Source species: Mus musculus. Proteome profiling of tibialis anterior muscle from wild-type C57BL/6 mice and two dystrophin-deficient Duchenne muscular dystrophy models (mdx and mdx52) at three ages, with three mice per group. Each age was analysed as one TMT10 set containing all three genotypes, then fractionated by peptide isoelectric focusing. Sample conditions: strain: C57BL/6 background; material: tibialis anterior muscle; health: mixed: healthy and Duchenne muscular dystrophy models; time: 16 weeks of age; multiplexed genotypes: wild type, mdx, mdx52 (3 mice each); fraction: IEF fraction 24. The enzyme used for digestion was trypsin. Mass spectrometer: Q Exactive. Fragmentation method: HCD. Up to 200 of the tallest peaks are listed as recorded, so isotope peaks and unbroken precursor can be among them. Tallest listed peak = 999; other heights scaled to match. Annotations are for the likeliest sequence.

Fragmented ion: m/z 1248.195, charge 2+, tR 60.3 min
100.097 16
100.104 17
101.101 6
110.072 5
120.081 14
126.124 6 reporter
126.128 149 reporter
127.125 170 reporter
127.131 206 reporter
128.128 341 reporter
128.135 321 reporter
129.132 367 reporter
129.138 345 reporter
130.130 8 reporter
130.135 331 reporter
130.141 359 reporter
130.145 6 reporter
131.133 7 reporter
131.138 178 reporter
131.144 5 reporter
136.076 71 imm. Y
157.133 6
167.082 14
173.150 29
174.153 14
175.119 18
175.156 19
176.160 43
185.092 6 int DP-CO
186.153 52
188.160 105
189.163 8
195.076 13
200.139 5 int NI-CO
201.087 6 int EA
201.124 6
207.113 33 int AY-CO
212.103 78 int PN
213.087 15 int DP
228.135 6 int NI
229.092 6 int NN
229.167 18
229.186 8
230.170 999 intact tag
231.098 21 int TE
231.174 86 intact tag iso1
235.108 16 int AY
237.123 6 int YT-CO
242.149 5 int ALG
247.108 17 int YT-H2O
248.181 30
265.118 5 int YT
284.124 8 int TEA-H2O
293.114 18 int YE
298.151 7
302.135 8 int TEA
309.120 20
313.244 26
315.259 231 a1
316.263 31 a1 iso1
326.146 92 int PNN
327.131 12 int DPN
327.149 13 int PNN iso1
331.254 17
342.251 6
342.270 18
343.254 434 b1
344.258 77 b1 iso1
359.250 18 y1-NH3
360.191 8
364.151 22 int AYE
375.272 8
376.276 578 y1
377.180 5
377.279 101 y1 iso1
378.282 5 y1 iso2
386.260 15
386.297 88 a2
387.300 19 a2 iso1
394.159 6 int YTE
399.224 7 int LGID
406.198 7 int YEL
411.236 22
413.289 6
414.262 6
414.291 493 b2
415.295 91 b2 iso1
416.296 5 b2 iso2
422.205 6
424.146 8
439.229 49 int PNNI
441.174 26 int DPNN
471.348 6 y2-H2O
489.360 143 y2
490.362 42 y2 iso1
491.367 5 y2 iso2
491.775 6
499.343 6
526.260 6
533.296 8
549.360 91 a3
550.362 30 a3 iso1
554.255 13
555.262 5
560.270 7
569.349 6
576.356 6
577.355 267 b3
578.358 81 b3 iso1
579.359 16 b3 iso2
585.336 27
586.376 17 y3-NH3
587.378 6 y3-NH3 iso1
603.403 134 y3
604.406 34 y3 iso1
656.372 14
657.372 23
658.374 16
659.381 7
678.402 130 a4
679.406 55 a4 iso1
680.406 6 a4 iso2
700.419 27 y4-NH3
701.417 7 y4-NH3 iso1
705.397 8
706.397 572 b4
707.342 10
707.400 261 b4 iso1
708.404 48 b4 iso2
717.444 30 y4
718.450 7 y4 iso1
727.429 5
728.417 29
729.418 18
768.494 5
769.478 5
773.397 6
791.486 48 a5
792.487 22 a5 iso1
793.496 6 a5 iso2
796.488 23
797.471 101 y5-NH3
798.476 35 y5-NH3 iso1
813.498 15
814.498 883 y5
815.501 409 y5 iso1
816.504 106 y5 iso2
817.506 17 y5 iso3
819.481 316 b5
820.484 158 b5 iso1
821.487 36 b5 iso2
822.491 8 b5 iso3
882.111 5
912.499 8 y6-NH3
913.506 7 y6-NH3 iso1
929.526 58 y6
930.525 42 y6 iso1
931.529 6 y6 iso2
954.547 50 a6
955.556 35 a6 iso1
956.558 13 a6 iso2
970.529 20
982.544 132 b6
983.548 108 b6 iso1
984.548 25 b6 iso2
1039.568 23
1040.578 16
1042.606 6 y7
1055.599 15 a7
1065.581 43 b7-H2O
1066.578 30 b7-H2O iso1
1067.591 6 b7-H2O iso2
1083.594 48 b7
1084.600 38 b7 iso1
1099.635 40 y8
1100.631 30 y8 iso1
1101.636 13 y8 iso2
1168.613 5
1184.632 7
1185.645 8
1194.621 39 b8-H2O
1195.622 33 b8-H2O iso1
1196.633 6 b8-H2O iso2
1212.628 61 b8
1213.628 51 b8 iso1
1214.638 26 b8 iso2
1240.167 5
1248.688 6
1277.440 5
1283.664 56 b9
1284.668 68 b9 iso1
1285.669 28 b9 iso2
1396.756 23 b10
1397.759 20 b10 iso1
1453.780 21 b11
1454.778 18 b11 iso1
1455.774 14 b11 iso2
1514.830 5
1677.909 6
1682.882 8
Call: (+229.16)-LAYELYTEALGIDPNNIK(+229.16)
Probability correct: 0.99
Modifications: a TMT 6/10/11-plex tag on the N-terminus and a TMT 6/10/11-plex tag on K18; Calculated monoisotopic mass: 2494.3725 Da; From protein: DnaJ homolog subfamily C member 7 (Dnajc7, Q9QYI3); Measured neutral mass: 2494.375 Da